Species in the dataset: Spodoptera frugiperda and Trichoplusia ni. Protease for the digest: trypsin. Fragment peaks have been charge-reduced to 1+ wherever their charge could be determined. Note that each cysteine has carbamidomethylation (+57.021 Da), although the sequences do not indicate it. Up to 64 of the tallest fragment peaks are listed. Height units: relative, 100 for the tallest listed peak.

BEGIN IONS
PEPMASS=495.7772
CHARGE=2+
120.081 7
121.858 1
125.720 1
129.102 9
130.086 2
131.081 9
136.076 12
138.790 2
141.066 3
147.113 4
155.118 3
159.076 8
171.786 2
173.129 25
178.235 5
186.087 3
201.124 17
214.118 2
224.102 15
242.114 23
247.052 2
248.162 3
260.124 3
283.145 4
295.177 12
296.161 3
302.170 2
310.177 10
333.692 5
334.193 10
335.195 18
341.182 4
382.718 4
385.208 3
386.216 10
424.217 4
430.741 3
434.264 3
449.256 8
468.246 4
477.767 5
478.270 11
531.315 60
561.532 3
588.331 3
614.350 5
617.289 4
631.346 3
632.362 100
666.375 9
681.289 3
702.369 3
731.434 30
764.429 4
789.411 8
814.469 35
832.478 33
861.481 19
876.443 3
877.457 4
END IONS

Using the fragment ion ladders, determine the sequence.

For precursor m/z 495.7772 and charge 2+: neutral mass 989.540 Da.

y ladder from the C-terminus, baseline water + proton = 19.018:
y1 147.113: +128.095 = K
y2 248.162: +101.049 = T
y3 335.195: +87.033 = S
y4 434.264: +99.069 = V
y5 531.315: +97.051 = P
y6 632.362: +101.047 = T
y7 731.434: +99.072 = V
y8 832.478: +101.044 = T
MH+ - last y ion: 158.07 = tentatively A + S, or G + T, order unknown

b ladder from the N-terminus, baseline proton = 1.007:
b2 159.076: +158.069 = tentatively A + S, or G + T, order unknown
b3 260.124: +101.048 = T

From these steps alone: <gap 158.069>TVTPVSTK.

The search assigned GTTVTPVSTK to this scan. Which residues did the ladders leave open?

158.069 Da is GT, whose residues add up to 158.069.
Its calculated mass is 989.539 Da, and the precursor gives 989.540.

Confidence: 99%
What each peak is:
- y1-18, 129.102
- y1-17, 130.086
- a2, 131.081
- b2-18, 141.066
- y1, 147.113
- b2, 159.076
- int(TV-28), 173.129
- int(TV), 201.124
- b3-18, 242.114
- y2, 248.162
- b3, 260.124
- int(TTV), 302.170
- y3, 335.195
- b4-18, 341.182
- int(TPVS), 385.208
- y4, 434.264
- y5, 531.315
- y6-18, 614.350
- y6, 632.362
- y7, 731.434
- y8-18, 814.469
- y8, 832.478